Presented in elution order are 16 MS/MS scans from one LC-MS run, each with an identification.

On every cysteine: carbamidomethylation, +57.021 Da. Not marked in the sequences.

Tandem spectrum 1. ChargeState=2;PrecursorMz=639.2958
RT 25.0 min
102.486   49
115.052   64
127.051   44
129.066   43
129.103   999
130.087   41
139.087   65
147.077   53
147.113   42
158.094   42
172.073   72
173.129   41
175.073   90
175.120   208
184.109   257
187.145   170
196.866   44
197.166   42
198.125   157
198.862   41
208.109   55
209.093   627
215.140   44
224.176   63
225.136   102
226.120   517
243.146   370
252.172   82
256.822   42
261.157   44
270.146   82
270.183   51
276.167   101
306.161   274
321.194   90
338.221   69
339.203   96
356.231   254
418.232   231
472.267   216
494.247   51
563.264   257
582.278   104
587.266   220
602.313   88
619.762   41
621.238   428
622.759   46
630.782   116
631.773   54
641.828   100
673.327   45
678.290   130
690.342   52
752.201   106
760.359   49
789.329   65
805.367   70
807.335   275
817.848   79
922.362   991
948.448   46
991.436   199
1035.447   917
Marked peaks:
175.120: y1 +R
306.161: y2 +M
563.264: y4 +QE
678.290: y5 +D
807.335: y6 +E
922.362: y7 +D
1035.447: y8 +I
582.278: y9++ +K
243.146: b2 +NK
356.231: b3 +I
158.094: y1-NH3
789.329: y6-H2O
225.136: b2-H2O
226.120: b2-NH3
338.221: b3-H2O
339.203: b3-NH3
630.782: p-NH3++
Candidate: NKIDEDQEMR
Certainty: 99%
Close rivals: none in contention
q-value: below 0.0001 | Order not shown by the fragments: Q7-E8

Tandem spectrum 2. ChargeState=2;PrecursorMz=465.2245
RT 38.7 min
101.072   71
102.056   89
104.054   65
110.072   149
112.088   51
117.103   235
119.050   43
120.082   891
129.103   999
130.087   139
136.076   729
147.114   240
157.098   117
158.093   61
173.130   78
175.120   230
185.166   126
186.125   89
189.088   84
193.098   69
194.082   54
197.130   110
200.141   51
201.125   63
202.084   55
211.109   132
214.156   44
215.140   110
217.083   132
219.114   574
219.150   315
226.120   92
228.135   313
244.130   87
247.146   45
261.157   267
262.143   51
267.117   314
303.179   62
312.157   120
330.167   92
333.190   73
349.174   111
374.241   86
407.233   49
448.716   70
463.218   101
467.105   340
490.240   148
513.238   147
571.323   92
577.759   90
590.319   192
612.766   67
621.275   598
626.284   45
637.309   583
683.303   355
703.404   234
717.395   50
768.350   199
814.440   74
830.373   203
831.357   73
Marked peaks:
147.114: y1 +K
262.143: y2 +D
349.174: y3 +S
463.218: y4 +N
626.284: y5 +Y
683.303: y6 +G
830.373: y7 +F
247.146: b2 +VF
129.103: y1-H2O
130.087: y1-NH3
244.130: y2-H2O
219.150: a2
120.082: Imm-F
136.076: Imm-Y
Candidate: VFGYNSDK
Certainty: 99%
Close rivals: none in contention
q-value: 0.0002 | Order not shown by the fragments: none

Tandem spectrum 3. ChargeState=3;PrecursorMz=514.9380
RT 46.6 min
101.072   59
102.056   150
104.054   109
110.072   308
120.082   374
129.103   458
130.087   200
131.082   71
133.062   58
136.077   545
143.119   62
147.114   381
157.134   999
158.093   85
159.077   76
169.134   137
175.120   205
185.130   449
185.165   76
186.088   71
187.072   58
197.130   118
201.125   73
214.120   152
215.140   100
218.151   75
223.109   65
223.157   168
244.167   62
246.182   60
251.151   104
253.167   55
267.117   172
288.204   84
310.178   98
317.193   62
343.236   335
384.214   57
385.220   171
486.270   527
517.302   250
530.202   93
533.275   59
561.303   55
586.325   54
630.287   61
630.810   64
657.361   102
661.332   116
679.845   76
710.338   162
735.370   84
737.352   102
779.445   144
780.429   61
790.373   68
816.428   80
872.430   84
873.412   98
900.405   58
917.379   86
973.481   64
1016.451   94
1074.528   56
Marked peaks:
147.114: y1 +K
246.182: y2 +V
343.236: y3 +P
735.370: y6 +YND
872.430: y7 +H
973.481: y8 +T
1074.528: y9 +T
679.845: y12++ +VNA
185.130: b2 +AI
129.103: y1-H2O
130.087: y1-NH3
157.134: a2
530.202: int. HYND
110.072: Imm-H
136.077: Imm-Y
Candidate: AIVNATTHYNDPVK
Certainty: 99%
Close rivals: none in contention
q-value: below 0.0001 | Order not shown by the fragments: A1-I2, V3-A5, Y9-D11

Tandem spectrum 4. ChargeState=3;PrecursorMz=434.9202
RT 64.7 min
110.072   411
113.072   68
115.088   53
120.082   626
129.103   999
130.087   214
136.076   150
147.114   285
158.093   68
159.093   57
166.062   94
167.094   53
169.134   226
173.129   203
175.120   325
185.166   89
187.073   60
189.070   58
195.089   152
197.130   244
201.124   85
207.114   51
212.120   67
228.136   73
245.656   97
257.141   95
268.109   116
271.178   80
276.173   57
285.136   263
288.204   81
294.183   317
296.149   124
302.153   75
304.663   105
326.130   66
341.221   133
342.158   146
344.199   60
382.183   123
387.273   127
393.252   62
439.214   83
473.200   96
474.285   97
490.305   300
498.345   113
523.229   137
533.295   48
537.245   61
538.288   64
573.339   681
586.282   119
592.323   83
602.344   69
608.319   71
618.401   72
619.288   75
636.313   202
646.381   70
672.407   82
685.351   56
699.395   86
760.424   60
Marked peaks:
147.114: y1 +K
294.183: y2 +F
393.252: y3 +V
197.130: y3++
490.305: y4 +P
245.656: y4++
618.401: y5 +K
285.136: b2 +FH
342.158: b3 +G
473.200: b4 +M
586.282: b5 +L
685.351: b6 +V
129.103: y1-H2O
130.087: y1-NH3
276.173: y2-H2O
257.141: a2
302.153: int. GML
326.130: int. HGM
344.199: int. MLV
439.214: int. HGML
110.072: Imm-H
120.082: Imm-F
Candidate: FHGMLVKPVFK
Certainty: 99%
Close rivals: none in contention
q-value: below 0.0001 | Order not shown by the fragments: F1-H2

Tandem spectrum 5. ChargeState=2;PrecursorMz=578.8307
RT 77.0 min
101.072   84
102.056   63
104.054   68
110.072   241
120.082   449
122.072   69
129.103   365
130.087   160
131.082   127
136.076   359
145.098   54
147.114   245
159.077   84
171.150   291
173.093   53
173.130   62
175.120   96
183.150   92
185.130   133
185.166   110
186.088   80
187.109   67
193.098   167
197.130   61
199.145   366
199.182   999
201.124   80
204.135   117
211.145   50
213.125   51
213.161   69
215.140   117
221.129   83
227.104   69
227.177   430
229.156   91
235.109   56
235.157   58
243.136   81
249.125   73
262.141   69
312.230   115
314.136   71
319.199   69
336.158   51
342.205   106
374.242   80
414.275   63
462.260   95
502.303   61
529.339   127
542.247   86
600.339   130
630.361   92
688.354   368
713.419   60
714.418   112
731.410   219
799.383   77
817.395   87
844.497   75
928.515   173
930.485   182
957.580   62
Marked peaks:
147.114: y1 +K
262.141: y2 +D
462.260: y4 +SI
688.354: y6 +PE
817.395: y7 +E
930.485: y8 +I
227.177: b2 +LL
129.103: y1-H2O
130.087: y1-NH3
799.383: y7-H2O
199.182: a2
314.136: int. PES
542.247: int. PESID
102.056: Imm-E
Candidate: LLIEPESIDK
Certainty: 99%
Close rivals: none in contention
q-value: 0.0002 | Order not shown by the fragments: P5-E6, S7-I8
Likely co-fragmented peptide: LIDVANPITAK (2+), giving y3 319.199, b3 342.205, y5 529.339, y7 714.418, y9 928.515

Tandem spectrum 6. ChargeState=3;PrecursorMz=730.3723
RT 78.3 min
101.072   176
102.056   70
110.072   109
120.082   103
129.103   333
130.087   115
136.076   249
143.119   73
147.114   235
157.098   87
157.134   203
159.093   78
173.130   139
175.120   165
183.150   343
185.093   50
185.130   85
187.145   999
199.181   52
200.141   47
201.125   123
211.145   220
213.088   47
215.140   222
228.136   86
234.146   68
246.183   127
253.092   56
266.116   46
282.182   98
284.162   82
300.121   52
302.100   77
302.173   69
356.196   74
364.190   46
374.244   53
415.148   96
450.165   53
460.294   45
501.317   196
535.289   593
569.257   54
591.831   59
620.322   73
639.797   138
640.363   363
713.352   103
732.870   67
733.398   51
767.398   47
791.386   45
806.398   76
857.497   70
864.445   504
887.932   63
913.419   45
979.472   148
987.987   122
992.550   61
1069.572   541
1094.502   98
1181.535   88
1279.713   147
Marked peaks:
147.114: y1 +K
246.183: y2 +V
374.244: y3 +Q
713.352: y12++
806.398: y13++ +W
887.932: y14++ +Y
987.987: y16++ +SL
215.140: b2 +TL
302.173: b3 +S
129.103: y1-H2O
130.087: y1-NH3
979.472: y16-NH3++
284.162: b3-H2O
187.145: a2
356.196: int. NIQ
364.190: int. SLY
101.072: Imm-Q
102.056: Imm-E
110.072: Imm-H
136.076: Imm-Y
159.093: Imm-W
Candidate: TLSLYWHDAKEDENIQVK
Certainty: 90%
Close rivals: none in contention
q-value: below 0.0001 | Order not shown by the fragments: T1-L2, H7-I15

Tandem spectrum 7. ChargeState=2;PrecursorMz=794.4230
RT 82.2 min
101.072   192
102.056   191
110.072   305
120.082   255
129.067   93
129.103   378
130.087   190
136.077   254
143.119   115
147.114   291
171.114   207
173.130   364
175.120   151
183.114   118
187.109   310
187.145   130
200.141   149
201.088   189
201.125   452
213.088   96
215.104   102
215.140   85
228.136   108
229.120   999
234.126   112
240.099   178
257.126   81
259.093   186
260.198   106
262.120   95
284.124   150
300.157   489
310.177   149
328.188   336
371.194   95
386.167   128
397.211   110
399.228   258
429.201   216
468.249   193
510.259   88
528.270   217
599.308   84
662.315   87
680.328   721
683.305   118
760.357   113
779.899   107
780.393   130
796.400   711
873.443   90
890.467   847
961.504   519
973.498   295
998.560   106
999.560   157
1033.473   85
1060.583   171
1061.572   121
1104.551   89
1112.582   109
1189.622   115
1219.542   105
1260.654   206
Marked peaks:
147.114: y1 +K
310.177: y2 +Y
397.211: y3 +S
468.249: y4 +A
680.328: y6 +PD
890.467: y8 +PL
961.504: y9 +A
1060.583: y10 +V
1189.622: y11 +E
1260.654: y12 +A
229.120: b2 +VE
328.188: b3 +V
399.228: b4 +A
528.270: b5 +E
129.103: y1-H2O
130.087: y1-NH3
662.315: y6-H2O
873.443: y8-NH3
510.259: b5-H2O
201.125: a2
143.119: int. VA-CO
171.114: int. VA
201.088: int. AE
213.088: int. PD
284.124: int. PDA
300.157: int. EVA
371.194: int. AEVA
429.201: int. EVAE
102.056: Imm-E
136.077: Imm-Y
Candidate: VEVAEVAPLPDASYK
Certainty: 99%
Close rivals: none in contention
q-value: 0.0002 | Order not shown by the fragments: V1-E2, P8-L9, P10-D11

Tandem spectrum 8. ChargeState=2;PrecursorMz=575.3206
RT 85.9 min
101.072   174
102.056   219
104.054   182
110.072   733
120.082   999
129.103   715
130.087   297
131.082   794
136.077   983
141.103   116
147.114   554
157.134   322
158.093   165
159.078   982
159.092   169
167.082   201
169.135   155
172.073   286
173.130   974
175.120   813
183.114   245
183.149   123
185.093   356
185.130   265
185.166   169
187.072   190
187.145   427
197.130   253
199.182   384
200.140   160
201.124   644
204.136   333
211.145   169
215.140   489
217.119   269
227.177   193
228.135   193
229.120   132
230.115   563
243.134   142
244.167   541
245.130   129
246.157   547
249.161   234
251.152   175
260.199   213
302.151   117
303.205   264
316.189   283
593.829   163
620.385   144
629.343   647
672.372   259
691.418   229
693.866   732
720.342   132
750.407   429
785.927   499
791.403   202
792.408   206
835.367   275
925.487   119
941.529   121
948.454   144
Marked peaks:
147.114: y1 +K
204.136: y2 +G
303.205: y3 +V
620.385: y6 +AFV
691.418: y7 +A
172.073: b2 +NG
129.103: y1-H2O
130.087: y1-NH3
120.082: Imm-F
Candidate: NGSSLAAFVVGK
Certainty: 90%
Close rivals: none in contention
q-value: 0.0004 | Order not shown by the fragments: N1-G2, S3-L5, A7-V9

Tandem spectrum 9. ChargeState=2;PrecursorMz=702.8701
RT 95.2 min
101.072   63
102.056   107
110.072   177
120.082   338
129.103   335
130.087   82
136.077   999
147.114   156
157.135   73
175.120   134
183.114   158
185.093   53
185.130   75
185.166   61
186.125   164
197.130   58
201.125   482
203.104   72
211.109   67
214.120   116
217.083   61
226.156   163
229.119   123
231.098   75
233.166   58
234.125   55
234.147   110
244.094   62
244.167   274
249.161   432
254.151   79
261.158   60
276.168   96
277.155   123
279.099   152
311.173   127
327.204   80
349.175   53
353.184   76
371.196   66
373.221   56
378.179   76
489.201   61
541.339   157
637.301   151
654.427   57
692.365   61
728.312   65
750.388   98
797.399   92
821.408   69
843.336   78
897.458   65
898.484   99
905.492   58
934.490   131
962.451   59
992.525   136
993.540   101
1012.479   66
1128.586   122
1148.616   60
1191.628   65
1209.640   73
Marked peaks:
147.114: y1 +K
244.167: y2 +P
541.339: y5 +PSL
654.427: y6 +L
898.484: y8 +ED
1128.586: y10 +TE
277.155: b2 +YL
129.103: y1-H2O
130.087: y1-NH3
226.156: y2-H2O
249.161: a2
102.056: Imm-E
136.077: Imm-Y
Candidate: YLTEEDLPSLPK
Certainty: 99%
Close rivals: none in contention
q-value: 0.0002 | Order not shown by the fragments: Y1-L2, T3-E4, E5-D6, P8-L10
Likely co-fragmented peptide: EVYDFLSTACAK (2+), giving b2 229.119, y6 637.301, y7 750.388, y8 897.458, y9 1012.479

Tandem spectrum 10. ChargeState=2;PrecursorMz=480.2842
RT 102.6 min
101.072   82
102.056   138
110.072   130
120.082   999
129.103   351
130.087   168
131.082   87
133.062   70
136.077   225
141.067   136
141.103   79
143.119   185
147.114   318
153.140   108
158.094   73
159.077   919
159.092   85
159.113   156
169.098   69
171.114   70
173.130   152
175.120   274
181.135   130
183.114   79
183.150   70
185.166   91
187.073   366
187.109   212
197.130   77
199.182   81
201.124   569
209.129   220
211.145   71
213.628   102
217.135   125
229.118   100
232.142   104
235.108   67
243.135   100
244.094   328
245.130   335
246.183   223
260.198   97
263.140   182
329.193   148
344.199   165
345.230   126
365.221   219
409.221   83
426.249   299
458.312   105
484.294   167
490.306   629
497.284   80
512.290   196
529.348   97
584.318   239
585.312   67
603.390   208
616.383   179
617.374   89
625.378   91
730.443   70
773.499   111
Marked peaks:
147.114: y1 +K
246.183: y2 +V
490.306: y4 +PF
603.390: y5 +I
773.499: y7 +GI
187.073: b2 +DA
244.094: b3 +G
129.103: y1-H2O
130.087: y1-NH3
159.077: a2
344.199: int. PFV
120.082: Imm-F
Candidate: DAGIIPFVK
Certainty: 99%
Close rivals: none in contention
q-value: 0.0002 | Order not shown by the fragments: D1-A2, P6-F7

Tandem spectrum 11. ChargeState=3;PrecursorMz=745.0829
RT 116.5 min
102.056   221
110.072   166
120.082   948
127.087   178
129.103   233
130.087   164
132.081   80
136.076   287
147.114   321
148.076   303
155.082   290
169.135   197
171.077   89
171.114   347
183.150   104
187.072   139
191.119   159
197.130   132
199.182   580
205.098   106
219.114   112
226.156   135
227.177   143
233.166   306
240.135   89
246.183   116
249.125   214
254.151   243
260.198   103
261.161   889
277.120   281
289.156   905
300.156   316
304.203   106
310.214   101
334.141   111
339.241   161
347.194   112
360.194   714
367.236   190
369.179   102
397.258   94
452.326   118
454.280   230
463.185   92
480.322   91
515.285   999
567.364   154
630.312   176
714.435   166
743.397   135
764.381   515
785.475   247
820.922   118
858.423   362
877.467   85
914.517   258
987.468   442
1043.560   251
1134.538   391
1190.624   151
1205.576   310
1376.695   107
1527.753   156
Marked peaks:
147.114: y1 +K
246.183: y2 +V
1527.753: y13
764.381: y13++
820.922: y14++ +L
877.467: y15++ +L
227.177: b2 +LI
480.322: b5 +GPV
129.103: y1-H2O
130.087: y1-NH3
199.182: a2
452.326: a5
102.056: Imm-E
110.072: Imm-H
136.076: Imm-Y
Candidate: LIGPVLLPQDHDEAYLNVVK
Certainty: 90%
Close rivals: none in contention
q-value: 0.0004 | Order not shown by the fragments: G3-V5, P8-V18
Likely co-fragmented peptide: IGEFEEAFLGHLK (2+), giving b2 171.114, y2 260.198, b3 300.156, y3 397.258, y4 454.280, y5 567.364, y6 714.435, y7 785.475, y8 914.517, y9 1043.560, y10 1190.624, y12 1376.695

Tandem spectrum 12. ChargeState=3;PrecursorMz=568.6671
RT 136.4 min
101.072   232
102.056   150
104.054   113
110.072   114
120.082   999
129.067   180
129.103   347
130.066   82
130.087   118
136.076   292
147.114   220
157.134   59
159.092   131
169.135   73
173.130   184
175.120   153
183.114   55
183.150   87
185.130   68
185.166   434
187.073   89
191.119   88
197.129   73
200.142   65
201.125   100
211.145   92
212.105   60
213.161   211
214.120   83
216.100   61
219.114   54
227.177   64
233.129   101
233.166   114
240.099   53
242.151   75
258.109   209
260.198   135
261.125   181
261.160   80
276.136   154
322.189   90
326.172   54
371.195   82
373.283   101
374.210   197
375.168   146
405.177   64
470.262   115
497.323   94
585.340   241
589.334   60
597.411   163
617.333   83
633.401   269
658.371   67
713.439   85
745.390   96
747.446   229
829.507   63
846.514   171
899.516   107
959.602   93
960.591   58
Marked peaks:
147.114: y1 +K
260.198: y2 +L
373.283: y3 +L
633.401: y5 +PY
747.446: y6 +N
846.514: y7 +V
959.602: y8 +I
213.161: b2 +VL
470.262: b5 +AGE
617.333: b6 +F
745.390: b7 +Q
129.103: y1-H2O
130.087: y1-NH3
185.166: a2
589.334: a6
240.099: int. AGE-H2O
242.151: int. LAG
258.109: int. AGE
371.195: int. LAGE
374.210: int. PYL
375.168: int. NPY
405.177: int. EFQ
101.072: Imm-Q
102.056: Imm-E
120.082: Imm-F
136.076: Imm-Y
Candidate: VLAGEFQIVNPYLLK
Certainty: 99%
Close rivals: none in contention
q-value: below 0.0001 | Order not shown by the fragments: V1-L2, A3-E5, P11-Y12

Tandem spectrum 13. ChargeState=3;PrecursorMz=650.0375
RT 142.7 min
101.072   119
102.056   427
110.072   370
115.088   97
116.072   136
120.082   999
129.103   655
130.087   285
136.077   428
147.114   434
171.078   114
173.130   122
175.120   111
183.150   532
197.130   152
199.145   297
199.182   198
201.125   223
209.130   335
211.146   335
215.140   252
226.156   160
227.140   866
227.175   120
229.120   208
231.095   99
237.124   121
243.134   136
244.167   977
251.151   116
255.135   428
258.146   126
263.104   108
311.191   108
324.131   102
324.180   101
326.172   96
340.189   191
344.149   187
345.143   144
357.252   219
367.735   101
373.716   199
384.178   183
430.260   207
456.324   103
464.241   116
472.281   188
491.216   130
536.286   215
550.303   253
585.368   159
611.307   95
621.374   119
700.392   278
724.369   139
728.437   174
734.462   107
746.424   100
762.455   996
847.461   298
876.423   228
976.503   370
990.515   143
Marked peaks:
147.114: y1 +K
244.167: y2 +P
357.252: y3 +L
472.281: y4 +D
585.368: y5 +I
700.392: y6 +D
847.461: y7 +F
976.503: y8 +E
227.175: b2 +LL
550.303: b5 +GHE
762.455: b7 +VL
430.260: b8++ +P
129.103: y1-H2O
130.087: y1-NH3
226.156: y2-H2O
227.140: y2-NH3
199.182: a2
734.462: a7
183.150: int. LP-CO
201.125: int. EV-CO
211.146: int. LP
215.140: int. IE-CO
229.120: int. EV
243.134: int. IE
263.104: int. FD
324.131: int. GHE
326.172: int. DLP
340.189: int. PIE
344.149: int. DID
491.216: int. FDID
102.056: Imm-E
110.072: Imm-H
120.082: Imm-F
Candidate: LLGHEVLPIEFDIDLPK
Certainty: 99%
Close rivals: none in contention
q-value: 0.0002 | Order not shown by the fragments: G3-E5, V6-L7

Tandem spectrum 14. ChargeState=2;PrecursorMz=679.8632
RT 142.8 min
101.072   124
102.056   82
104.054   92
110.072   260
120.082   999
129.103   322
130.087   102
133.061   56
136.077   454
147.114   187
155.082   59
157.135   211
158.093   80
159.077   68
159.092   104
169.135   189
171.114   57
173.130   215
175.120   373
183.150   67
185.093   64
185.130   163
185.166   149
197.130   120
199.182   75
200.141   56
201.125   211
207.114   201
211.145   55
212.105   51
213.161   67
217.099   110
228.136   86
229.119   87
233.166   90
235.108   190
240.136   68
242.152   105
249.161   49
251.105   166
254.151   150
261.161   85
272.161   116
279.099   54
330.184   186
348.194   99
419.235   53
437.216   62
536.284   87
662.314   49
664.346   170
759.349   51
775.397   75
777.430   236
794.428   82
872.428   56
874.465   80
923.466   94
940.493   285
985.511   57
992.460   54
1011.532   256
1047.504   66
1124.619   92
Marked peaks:
175.120: y1 +R
437.216: y3 +FD
536.284: y4 +V
664.346: y5 +Q
777.430: y6 +L
940.493: y7 +Y
1011.532: y8 +A
1124.619: y9 +L
235.108: b2 +FS
348.194: b3 +L
419.235: b4 +A
158.093: y1-NH3
923.466: y7-NH3
217.099: b2-H2O
330.184: b3-H2O
207.114: a2
157.135: int. LA-CO
173.130: int. SL-CO
185.130: int. LA
200.141: int. QV-CO
201.125: int. SL
228.136: int. QV
242.152: int. LQ
254.151: int. SLA-H2O
272.161: int. SLA
101.072: Imm-Q
120.082: Imm-F
136.077: Imm-Y
Candidate: FSLAYLQVFDR
Certainty: 99%
Close rivals: none in contention
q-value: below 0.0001 | Order not shown by the fragments: F1-S2, F9-D10

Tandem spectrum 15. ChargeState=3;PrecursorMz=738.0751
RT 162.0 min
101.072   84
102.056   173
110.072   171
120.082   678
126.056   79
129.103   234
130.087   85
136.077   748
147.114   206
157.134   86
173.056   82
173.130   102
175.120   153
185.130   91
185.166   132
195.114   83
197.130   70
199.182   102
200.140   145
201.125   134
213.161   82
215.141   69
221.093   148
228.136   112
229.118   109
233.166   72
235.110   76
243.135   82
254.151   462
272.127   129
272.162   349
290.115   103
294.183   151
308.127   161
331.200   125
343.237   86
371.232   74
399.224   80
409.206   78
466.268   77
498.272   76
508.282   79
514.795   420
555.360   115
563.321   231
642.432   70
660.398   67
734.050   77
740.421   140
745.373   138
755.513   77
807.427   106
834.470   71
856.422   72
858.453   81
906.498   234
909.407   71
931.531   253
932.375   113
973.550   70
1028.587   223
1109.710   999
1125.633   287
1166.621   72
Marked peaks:
175.120: y1 +R
834.470: y8
931.531: y9 +P
466.268: y9++
1028.587: y10 +P
514.795: y10++
1125.633: y11 +P
563.321: y11++
228.136: b2 +NL
498.272: b5 +GNV
856.422: b8-NH3
1166.621: b11-H2O
200.140: a2
254.151: int. SAL-H2O
272.127: int. PSS
272.162: int. SAL
120.082: Imm-F
Candidate: NLGNVLDFTLPPPSSLTSALR
Certainty: 90%
Close rivals: none in contention
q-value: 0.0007 | Order not shown by the fragments: N1-L2, G3-V5, L6-L10, S14-L20
Likely co-fragmented peptide: YGSFIVDALVDFK (2+), giving y1 147.114, b2 221.093, y2 294.183, b3 308.127, y4 508.282, y7 807.427, y8 906.498

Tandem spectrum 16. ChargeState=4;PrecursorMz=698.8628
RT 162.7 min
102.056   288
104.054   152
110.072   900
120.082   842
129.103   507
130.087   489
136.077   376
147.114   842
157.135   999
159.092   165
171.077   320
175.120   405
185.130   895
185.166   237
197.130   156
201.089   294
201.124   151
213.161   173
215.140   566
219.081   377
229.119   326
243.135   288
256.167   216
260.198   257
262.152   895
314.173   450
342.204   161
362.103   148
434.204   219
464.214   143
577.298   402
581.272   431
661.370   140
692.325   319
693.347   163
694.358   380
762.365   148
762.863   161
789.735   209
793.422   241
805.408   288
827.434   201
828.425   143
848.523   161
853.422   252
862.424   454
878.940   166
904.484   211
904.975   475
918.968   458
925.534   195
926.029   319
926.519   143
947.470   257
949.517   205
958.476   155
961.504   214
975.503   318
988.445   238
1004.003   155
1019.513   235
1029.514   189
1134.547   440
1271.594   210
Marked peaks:
175.120: y1 +R
262.152: y2 +S
464.214: y4 +SD
577.298: y5 +L
692.325: y6 +D
805.408: y7 +I
904.484: y8 +V
1019.513: y9 +D
1134.547: y10 +D
1271.594: y11 +H
828.425: y15++
878.940: y16++ +T
947.470: y17++ +H
1004.003: y18++ +I
185.130: b2 +LA
314.173: b3 +E
157.135: a2
694.358: p-H2O++++
342.204: int. EIV
102.056: Imm-E
104.054: Imm-M
110.072: Imm-H
Candidate: LAEIVEMIHTASLLHDDVIDLSDSR
Certainty: 99%
Close rivals: none in contention
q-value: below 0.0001 | Order not shown by the fragments: L1-A2, I4-M7, A11-L14, S22-D23

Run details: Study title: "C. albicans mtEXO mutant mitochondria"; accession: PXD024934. Sample from Candida albicans. Protein digestion was performed with trypsin. Fragmentation: HCD; instrument: LTQ Orbitrap Elite.